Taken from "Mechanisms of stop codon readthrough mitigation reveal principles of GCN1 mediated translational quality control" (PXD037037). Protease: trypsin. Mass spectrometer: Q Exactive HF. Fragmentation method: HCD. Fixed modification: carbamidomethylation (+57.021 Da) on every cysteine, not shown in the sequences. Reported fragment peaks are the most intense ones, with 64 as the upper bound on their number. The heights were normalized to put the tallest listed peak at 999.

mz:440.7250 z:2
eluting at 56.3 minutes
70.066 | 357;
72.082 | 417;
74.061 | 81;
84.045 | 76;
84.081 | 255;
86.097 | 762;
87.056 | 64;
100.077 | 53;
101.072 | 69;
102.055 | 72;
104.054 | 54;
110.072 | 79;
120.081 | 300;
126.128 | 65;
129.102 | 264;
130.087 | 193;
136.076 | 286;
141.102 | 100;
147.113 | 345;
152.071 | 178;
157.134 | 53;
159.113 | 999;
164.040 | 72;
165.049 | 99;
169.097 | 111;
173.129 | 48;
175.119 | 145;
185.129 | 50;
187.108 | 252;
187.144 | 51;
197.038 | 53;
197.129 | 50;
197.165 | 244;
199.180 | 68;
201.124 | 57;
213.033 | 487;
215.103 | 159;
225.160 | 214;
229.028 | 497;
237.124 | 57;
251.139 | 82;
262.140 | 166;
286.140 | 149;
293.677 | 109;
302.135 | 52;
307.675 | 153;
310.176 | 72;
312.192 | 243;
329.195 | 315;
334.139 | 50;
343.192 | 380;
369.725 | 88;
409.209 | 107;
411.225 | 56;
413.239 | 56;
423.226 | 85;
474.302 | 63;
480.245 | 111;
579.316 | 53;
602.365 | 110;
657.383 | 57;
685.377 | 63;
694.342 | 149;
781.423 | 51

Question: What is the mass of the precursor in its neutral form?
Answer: Taking the proton mass 1.00728 off the m/z and then multiplying by 2 gives 879.435 Da.

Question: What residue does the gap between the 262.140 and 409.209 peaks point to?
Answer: Taking the difference yields 147.069, in agreement with phenylalanine (F), residue mass 147.068.

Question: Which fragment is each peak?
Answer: 147.113 = y(1); 262.140 = y(2); 409.209 = y(3); 480.245 = y(4); 579.316 = y(5); 694.342 = y(6); 187.108 = b(2); 302.135 = b(3); 129.102 = y(1)-H2O; 130.087 = y(1)-NH3; 169.097 = b(2)-H2O; 159.113 = a(2); 286.140 = internal-DVA; 334.139 = internal-AFD; 72.082 = imm(V); 84.081 = imm(K-NH3); 120.081 = imm(F)

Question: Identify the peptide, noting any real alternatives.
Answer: SVDVAFDK
Match confidence: firm, 99%
Alternative assignments: nothing close